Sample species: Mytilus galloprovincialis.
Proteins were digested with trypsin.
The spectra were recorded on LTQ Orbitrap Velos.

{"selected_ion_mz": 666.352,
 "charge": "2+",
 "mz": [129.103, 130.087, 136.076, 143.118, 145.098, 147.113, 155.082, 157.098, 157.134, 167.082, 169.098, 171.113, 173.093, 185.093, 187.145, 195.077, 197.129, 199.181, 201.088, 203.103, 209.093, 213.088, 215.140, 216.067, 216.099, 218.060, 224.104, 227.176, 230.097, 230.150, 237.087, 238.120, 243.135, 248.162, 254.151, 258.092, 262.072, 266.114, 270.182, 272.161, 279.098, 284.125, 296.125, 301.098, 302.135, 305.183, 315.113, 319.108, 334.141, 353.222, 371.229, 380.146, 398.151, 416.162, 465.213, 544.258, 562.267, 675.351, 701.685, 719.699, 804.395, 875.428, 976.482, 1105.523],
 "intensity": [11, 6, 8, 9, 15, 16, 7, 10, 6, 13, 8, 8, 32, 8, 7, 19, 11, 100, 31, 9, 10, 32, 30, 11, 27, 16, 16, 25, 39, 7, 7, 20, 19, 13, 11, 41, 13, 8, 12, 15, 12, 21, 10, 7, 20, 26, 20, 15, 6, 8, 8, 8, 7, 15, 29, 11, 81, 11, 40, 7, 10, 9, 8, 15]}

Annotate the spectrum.
147.113 is y1 | 248.162 is y2 | 305.183 is y3 | 465.213 is y4 | 562.267 is y5 | 675.351 is y6 | 804.395 is y7 | 875.428 is y8 | 976.482 is y9 | 1105.523 is y10 | 227.176 is b2 | 129.103 is y1-H2O | 130.087 is y1-NH3 | 230.150 is y2-H2O | 544.258 is y5-H2O | 199.181 is a2 | 284.125 is internal ETA-H2O | 301.098 is internal C[Carbamidomethyl]GT-H2O | 302.135 is internal ETA | 315.113 is internal PC[Carbamidomethyl]G | 319.108 is internal C[Carbamidomethyl]GT | 416.162 is internal PC[Carbamidomethyl]GT

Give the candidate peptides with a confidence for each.
IIETAELPC[Carbamidomethyl]GTK - firm